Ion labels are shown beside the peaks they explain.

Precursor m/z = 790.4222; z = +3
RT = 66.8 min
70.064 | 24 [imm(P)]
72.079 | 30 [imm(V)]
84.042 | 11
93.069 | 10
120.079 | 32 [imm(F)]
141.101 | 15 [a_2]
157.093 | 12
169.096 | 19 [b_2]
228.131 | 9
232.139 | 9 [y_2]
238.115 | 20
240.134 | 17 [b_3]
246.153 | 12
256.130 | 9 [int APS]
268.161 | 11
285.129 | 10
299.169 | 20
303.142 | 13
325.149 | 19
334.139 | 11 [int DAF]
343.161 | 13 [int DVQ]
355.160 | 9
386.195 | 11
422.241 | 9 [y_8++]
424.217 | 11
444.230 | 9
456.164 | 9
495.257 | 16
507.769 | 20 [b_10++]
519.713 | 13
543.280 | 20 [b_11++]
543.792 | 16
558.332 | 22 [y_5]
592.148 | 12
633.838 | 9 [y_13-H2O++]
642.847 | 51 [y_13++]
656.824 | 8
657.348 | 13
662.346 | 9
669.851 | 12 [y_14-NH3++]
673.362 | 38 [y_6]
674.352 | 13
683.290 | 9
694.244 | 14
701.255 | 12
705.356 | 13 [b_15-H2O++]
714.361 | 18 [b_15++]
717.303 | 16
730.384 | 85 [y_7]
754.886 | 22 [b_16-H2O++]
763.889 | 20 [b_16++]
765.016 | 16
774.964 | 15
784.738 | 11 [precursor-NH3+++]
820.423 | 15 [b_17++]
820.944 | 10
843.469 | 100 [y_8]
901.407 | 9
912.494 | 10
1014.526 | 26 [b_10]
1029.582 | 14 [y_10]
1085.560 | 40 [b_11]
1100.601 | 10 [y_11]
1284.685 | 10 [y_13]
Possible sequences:
#1 APAVDKDAFVAPSASVIGDVQVGR - confident
Modifications: none
Calculated mass: 2368.2387 Da
Error: +2.6 ppm
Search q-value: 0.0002
From protein: Gamma carbonic anhydrase 1 (L484_026755, W9SCY1)
Observed mass: 2368.245 Da
Order not fixed by the main ion series: A1-P2, V4-V10, P12-S13, V20-V22, G23-R24

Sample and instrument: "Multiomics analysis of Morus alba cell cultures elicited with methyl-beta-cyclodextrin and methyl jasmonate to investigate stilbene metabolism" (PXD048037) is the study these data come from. Taxonomy: Morus alba. Sample details: material: suspension culture cells; extract: total protein, phenol extraction, tryptic digest; time: 24 h. The sample was digested using trypsin. The peptide ions were fragmented by CID; the mass spectrometer was 6550 iFunnel Q-TOF LC/MS.